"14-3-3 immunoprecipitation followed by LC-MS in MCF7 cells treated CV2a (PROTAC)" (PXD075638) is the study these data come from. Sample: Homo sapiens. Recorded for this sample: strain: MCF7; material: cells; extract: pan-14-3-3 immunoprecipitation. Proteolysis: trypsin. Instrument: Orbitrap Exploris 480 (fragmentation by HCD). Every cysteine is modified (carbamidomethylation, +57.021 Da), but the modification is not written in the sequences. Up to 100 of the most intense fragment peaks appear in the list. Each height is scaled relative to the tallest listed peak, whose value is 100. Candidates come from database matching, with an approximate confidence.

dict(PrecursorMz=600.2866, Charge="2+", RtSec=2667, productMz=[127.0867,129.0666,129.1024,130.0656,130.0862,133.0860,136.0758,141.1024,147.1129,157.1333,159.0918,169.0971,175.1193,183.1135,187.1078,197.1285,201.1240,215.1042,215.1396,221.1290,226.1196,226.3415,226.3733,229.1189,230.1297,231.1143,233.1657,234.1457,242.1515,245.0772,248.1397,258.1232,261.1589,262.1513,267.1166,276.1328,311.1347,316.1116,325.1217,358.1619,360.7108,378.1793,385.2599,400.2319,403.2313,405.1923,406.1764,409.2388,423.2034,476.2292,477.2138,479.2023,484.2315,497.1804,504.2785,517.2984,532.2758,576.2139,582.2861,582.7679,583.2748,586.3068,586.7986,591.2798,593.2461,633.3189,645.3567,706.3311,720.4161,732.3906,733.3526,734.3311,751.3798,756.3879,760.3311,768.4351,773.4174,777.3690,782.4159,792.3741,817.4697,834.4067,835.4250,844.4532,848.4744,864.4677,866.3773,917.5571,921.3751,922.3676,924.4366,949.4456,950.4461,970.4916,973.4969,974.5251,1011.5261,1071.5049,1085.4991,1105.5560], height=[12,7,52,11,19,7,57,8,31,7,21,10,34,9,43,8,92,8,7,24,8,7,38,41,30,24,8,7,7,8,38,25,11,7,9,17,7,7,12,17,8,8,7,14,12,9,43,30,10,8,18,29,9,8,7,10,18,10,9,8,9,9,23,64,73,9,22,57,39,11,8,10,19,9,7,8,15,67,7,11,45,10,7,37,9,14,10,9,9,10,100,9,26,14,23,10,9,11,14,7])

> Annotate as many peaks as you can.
{"175.1193": "y1 +R", "479.2023": "y4 +GSC", "593.2461": "y5 +N", "706.3311": "y6 +L", "777.3690": "y7 +A", "924.4366": "y8 +F", "1071.5049": "y9 +F", "276.1328": "b2 +QF", "423.2034": "b3 +F", "258.1232": "b2-H2O", "405.1923": "b3-H2O", "406.1764": "b3-NH3", "476.2292": "b4-H2O", "477.2138": "b4-NH3", "248.1397": "a2", "591.2798": "parent-H2O++"}

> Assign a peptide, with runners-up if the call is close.
1. QFFALNGSCR (confidence 99%)
Probably co-isolated: DVDEAYMNKVELESR (3+, m/z 599.95): b2 215.1042, y2 262.1513, y4 504.2785, y5 633.3189, y6 732.3906, y8 974.5251